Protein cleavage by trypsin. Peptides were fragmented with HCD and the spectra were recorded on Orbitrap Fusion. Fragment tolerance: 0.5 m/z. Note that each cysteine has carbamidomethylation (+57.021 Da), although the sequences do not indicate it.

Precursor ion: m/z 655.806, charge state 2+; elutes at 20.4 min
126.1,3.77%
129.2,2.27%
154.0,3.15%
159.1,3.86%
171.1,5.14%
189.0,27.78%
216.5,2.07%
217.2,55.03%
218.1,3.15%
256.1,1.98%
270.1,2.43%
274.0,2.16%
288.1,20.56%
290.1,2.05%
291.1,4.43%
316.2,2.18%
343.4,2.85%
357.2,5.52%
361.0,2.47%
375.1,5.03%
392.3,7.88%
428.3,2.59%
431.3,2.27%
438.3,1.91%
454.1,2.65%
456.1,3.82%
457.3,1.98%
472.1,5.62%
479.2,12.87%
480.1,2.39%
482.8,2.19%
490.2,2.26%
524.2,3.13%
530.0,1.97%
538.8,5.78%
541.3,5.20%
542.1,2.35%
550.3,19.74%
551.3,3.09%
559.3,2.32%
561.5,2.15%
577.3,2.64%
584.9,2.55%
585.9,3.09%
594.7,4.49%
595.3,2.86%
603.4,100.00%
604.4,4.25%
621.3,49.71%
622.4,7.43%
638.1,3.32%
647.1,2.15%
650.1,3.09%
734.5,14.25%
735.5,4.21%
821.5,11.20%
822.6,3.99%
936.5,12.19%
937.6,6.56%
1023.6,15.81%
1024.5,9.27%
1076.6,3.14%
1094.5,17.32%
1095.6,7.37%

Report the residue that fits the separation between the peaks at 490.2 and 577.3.
The peaks are 87.1 apart, matching serine (S) with residue mass 87.0.

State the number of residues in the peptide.
Length: 14 residues.

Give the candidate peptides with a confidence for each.
- SEASDSIAASTGSK 99%

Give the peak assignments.
291.1,y3
392.3,y4
479.2,y5
550.3,y6
621.3,y7
734.5,y8
821.5,y9
936.5,y10
1023.6,y11
1094.5,y12
217.2,b2
288.1,b3
375.1,b4
490.2,b5
577.3,b6
129.2,y1-H2O
1076.6,y12-H2O
603.4,y13-H2O^2+
270.1,b3-H2O
357.2,b4-H2O
472.1,b5-H2O
559.3,b6-H2O
189.0,a2
480.1,y5 13C
551.3,y6 13C
622.4,y7 13C
735.5,y8 13C
822.6,y9 13C
937.6,y10 13C
1024.5,y11 13C
1095.6,y12 13C

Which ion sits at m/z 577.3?
Peak m/z 577.3 -> b6: the first 6 residues (SEASDS), charge 1+.